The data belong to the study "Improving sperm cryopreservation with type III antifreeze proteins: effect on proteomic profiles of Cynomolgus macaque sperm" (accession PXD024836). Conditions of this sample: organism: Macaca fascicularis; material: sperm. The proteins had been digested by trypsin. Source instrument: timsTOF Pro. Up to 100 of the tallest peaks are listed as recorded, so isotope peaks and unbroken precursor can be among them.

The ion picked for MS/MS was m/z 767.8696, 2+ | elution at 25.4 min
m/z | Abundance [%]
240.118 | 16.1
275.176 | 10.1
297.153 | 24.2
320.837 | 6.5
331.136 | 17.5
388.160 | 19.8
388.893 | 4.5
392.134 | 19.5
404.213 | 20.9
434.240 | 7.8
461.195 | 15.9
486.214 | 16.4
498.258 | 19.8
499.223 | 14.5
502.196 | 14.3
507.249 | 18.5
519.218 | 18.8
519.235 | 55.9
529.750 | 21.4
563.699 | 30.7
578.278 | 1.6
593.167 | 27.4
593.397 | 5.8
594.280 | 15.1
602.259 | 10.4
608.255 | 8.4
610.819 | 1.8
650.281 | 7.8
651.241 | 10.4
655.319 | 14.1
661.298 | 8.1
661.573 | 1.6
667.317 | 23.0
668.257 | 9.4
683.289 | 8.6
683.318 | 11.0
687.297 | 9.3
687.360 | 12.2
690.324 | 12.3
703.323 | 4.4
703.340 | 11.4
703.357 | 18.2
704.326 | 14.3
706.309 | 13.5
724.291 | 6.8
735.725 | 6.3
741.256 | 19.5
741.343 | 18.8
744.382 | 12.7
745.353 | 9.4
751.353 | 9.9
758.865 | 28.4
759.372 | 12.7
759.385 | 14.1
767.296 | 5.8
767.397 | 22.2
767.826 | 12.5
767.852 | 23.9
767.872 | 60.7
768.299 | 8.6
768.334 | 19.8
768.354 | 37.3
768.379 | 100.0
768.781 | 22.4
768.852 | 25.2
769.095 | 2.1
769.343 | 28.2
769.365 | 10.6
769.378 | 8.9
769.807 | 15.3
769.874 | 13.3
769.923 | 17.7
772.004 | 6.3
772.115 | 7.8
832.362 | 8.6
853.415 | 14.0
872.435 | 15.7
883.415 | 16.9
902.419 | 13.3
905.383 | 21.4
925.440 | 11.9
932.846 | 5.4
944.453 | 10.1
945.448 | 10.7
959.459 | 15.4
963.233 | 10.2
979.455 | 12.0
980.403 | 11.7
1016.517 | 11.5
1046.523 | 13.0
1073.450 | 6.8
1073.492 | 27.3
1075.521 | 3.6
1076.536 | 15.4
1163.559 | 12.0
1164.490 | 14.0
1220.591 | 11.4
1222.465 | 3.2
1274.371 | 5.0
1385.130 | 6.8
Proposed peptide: GLGSFNQQLAN[+0.9840]EQK
Certainty: highly likely, 90%
Alternative assignments: -
Mods: deamidation on N11
Molecular formula: C65H103N19O24
Explained intensity: 19%
Backbone bonds with an ion: 7 of 13
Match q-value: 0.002
Precursor neutral mass: 1533.725 Da
Order not fixed by the main ion series: G1-S4, F5-N6, L9-A10, Q13-K14
Explained peaks:
275.176: y2
297.153: b4-H2O
404.213: y3
519.235: y4
687.297: b7-NH3
703.357: y6
704.326: b7
758.865: parent-H2O++
759.372: parent-H2O++ 13C
767.872: parent++
959.459: y8
1016.517: b10
1220.591: y10